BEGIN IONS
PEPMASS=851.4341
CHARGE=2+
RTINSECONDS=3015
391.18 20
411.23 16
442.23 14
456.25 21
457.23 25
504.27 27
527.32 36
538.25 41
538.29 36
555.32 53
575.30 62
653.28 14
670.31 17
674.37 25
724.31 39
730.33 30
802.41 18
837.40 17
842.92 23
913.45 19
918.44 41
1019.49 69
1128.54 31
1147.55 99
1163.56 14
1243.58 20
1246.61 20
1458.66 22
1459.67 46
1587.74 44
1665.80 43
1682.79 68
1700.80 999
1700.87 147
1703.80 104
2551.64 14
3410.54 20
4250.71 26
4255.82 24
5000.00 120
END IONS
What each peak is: 391.18 is y3+, 504.27 is y4+, 575.30 is y5+, 674.37 is y6+, 918.44 is y8+, 1019.49 is y9+, 1147.55 is y10+, 1246.61 is y11+, 456.25 is b4+, 555.32 is b5+, 1458.66 is y13-NH3+, 538.29 is b5-NH3+, 527.32 is a5+, 842.92 is parent-NH3++, 442.23 is internal IDNV
Putative peptide: LIDNVQTDEVALDEK (confident)
Calculated monoisotopic mass: 1700.8469 Da
Precursor error: +4.0 ppm
Order taken from the database: L1-N4, D8-E9, D13-K15

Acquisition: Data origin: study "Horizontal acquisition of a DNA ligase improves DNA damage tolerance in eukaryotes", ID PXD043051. Sample species: Adineta vaga. Experimental condition: material: whole animal soluble protein extract. enzyme=trypsin. For these measurements the instrument was timsTOF Pro.